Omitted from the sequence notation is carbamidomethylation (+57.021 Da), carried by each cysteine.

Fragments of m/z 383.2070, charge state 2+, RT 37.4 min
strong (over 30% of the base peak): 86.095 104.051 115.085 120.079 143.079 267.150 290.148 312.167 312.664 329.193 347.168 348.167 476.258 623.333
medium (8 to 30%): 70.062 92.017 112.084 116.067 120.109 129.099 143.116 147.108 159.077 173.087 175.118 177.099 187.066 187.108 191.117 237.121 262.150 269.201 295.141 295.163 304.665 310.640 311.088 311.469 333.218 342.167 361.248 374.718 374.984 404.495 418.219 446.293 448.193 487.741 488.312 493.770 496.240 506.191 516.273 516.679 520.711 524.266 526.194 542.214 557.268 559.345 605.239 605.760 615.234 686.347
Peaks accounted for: 175.12 (y1), 329.19 (y3), 476.26 (y4), 623.33 (y5), 312.17 (y5^2), 143.08 (b2), 290.15 (b3), 115.09 (a2), 262.15 (a3), 70.06 (immonium P), 120.08 (immonium F)
Suggested sequence: AAFFPGR (90%)
PTMs: none
Chemical formula: C37H52N10O8
Monoisotopic mass: 764.3970 Da
Mass error: +3.2 ppm
Intensity explained: 29%
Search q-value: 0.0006
From protein: RNA polymerase II subunit 5-mediating-like protein (L484_010330, W9QYL8)
Position in protein: 76-82
Observed mass: 764.399 Da
Residues whose order the peaks leave open: P5-G6

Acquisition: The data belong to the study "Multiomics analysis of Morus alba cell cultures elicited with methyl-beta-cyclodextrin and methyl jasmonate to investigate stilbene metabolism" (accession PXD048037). The origin of the sample is Morus alba. Experimental condition: material: suspension culture cells; extract: total protein, phenol extraction, tryptic digest. The sample was digested using trypsin. Data were collected with CID fragmentation on 6550 iFunnel Q-TOF LC/MS.